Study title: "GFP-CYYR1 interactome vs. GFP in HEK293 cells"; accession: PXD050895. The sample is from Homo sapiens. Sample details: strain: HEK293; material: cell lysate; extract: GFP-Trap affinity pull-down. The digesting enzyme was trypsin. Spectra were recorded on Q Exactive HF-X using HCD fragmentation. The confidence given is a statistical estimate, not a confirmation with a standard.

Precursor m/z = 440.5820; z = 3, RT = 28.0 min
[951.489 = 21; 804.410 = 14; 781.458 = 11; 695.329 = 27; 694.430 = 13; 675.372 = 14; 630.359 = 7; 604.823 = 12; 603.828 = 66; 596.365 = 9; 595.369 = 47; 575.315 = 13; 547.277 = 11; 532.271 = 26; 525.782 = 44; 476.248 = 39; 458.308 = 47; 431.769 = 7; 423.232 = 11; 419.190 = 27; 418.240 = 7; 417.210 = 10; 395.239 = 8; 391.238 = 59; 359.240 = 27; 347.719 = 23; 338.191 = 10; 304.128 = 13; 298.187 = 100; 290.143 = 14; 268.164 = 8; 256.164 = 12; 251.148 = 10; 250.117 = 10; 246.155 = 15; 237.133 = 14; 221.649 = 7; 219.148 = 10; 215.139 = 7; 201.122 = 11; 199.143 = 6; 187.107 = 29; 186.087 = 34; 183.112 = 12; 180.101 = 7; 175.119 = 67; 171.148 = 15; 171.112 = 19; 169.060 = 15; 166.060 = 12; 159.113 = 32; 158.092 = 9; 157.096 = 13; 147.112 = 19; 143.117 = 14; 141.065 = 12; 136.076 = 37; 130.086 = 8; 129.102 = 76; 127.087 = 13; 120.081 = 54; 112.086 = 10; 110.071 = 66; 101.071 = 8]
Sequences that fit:
#1 LGVVFEKEKDR (99%)
Modifications: none
Chemical formula: C59H98N16O18
Cleavages seen: 10 of 10
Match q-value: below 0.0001
Organism: Homo sapiens
Residues whose order the peaks leave open: none
Assigned peaks:
[951.489 = 21 "y7"; 804.410 = 14 "y6"; 781.458 = 11 "unassigned"; 695.329 = 27 "unassigned"; 694.430 = 13 "unassigned"; 675.372 = 14 "y5"; 630.359 = 7 "unassigned"; 604.823 = 12 "unassigned"; 603.828 = 66 "y10^2+"; 596.365 = 9 "unassigned"; 595.369 = 47 "unassigned"; 575.315 = 13 "y9^2+"; 547.277 = 11 "y4"; 532.271 = 26 "unassigned"; 525.782 = 44 "y8^2+"; 476.248 = 39 "y7^2+"; 458.308 = 47 "unassigned"; 431.769 = 7 "unassigned"; 423.232 = 11 "unassigned"; 419.190 = 27 "unassigned"; 418.240 = 7 "y3"; 417.210 = 10 "unassigned"; 395.239 = 8 "unassigned"; 391.238 = 59 "unassigned"; 359.240 = 27 "unassigned"; 347.719 = 23 "unassigned"; 338.191 = 10 "y5^2+"; 304.128 = 13 "unassigned"; 298.187 = 100 "unassigned"; 290.143 = 14 "y2"; 268.164 = 8 "unassigned"; 256.164 = 12 "int(GVV)"; 251.148 = 10 "unassigned"; 250.117 = 10 "unassigned"; 246.155 = 15 "unassigned"; 237.133 = 14 "unassigned"; 221.649 = 7 "unassigned"; 219.148 = 10 "unassigned"; 215.139 = 7 "unassigned"; 201.122 = 11 "unassigned"; 199.143 = 6 "unassigned"; 187.107 = 29 "unassigned"; 186.087 = 34 "unassigned"; 183.112 = 12 "unassigned"; 180.101 = 7 "unassigned"; 175.119 = 67 "y1"; 171.148 = 15 "unassigned"; 171.112 = 19 "b2"; 169.060 = 15 "unassigned"; 166.060 = 12 "unassigned"; 159.113 = 32 "unassigned"; 158.092 = 9 "y1-17"; 157.096 = 13 "unassigned"; 147.112 = 19 "unassigned"; 143.117 = 14 "a2"; 141.065 = 12 "unassigned"; 136.076 = 37 "unassigned"; 130.086 = 8 "unassigned"; 129.102 = 76 "unassigned"; 127.087 = 13 "unassigned"; 120.081 = 54 "imm(F)"; 112.086 = 10 "imm(R-17)"; 110.071 = 66 "unassigned"; 101.071 = 8 "unassigned"]
Likely interfering peptide: VSVHVLAR, 2+, precursor 440.77. Ions: 187.107 is b2, 246.155 is y2, 359.240 is y3, 423.232 is b4, 458.308 is y4, 595.369 is y5, 694.430 is y6